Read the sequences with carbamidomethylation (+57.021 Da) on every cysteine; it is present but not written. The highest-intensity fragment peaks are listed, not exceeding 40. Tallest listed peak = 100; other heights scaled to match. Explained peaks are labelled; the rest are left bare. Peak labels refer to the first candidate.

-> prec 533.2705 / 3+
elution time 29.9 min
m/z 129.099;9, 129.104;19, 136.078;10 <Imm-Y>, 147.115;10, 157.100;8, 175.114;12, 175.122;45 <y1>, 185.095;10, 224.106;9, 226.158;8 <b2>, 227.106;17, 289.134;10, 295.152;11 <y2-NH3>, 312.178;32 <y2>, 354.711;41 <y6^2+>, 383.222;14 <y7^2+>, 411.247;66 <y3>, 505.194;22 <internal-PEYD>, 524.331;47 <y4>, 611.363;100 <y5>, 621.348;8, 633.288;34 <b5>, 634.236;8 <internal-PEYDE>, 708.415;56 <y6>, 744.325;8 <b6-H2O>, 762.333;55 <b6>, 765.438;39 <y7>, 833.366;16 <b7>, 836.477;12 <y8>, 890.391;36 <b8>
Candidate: KPEYDEAGPSIVHR [very high]
Modifications: none | Formula: C70H108N20O23 | Calculated mass: 1596.7896 Da | Share of listed intensity explained: 85% | Bond coverage: 10 of 13 | Protein: Actin, gamma-enteric smooth muscle (ACTG2, P63267) | Protein positions: 360-373 | Organism: Homo sapiens | Precursor neutral mass: 1596.790 Da

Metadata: organism=Homo sapiens. Sample conditions: clinical group: histologically normal; time: adult; material: urinary bladder; extract: basic reversed-phase peptide fractionation; method: basic reversed-phase fractionation, LTQ Orbitrap Elite; fraction: 19. The experiment used HCD for fragmentation.